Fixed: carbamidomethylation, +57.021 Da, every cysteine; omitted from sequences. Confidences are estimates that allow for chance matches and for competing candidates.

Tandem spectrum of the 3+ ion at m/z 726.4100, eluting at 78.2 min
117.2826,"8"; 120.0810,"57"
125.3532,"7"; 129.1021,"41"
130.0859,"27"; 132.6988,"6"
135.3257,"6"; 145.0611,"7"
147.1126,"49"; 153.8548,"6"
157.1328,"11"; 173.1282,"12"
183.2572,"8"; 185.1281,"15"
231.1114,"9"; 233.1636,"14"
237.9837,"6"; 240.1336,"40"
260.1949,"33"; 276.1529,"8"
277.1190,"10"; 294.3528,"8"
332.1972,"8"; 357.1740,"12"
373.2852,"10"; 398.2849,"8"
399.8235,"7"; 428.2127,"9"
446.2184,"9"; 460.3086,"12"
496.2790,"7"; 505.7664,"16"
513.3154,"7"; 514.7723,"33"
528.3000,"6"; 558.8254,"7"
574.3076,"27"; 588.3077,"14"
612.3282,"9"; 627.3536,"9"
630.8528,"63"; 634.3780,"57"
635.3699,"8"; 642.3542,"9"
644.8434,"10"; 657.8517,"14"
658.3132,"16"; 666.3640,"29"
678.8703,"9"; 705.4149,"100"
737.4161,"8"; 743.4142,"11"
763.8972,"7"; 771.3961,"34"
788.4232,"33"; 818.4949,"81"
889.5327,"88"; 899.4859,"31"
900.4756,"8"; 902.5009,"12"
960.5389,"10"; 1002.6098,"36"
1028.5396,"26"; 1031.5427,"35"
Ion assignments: 120.0810 (imm(F)); 129.1021 (y1-H2O); 130.0859 (y1-NH3); 145.0611 (b2); 147.1126 (y1); 157.1328 (internal LA-CO); 185.1281 (internal LA); 240.1336 (b3-H2O); 260.1949 (y2); 277.1190 (internal EF); 332.1972 (internal FLA); 373.2852 (y3); 398.2849 (internal RLK); 460.3086 (y4); 505.7664 (b9-H2O 2+); 513.3154 (internal DRLK); 514.7723 (b9 2+); 588.3077 (b10 2+); 630.8528 (y12-H2O 2+); 634.3780 (y6); 644.8434 (b11 2+); 658.3132 (b6); 705.4149 (y7); 771.3961 (b7); 818.4949 (y8); 889.5327 (y9); 899.4859 (b8); 960.5389 (y17 2+); 1002.6098 (y10); 1028.5396 (b9)
What it could be:
1) GSIEDRLKEFLALASSSLLK	99%
Mods: none
Monoisotopic mass: 2176.2103 Da
Error: -1.0 ppm
Matched intensity: 71%
Source protein: Nck-associated protein 1 (NCKAP1, Q9Y2A7)
Position in protein: 1049-1068
Species: Homo sapiens
Observed mass: 2176.208 Da
Residues whose order the peaks leave open: G1-S2, E4-R6

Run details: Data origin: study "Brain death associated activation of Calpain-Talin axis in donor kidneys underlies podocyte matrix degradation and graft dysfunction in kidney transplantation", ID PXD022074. Taxonomy: Homo sapiens. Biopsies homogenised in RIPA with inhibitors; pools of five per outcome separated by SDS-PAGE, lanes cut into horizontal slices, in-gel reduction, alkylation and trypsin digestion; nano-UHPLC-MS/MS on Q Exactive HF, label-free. Recorded for this sample: run type: fraction series; material: kidney cortex biopsy, pooled; fraction: gel slice 07. Digestion enzyme: trypsin. Acquisition instrument: Q Exactive HF.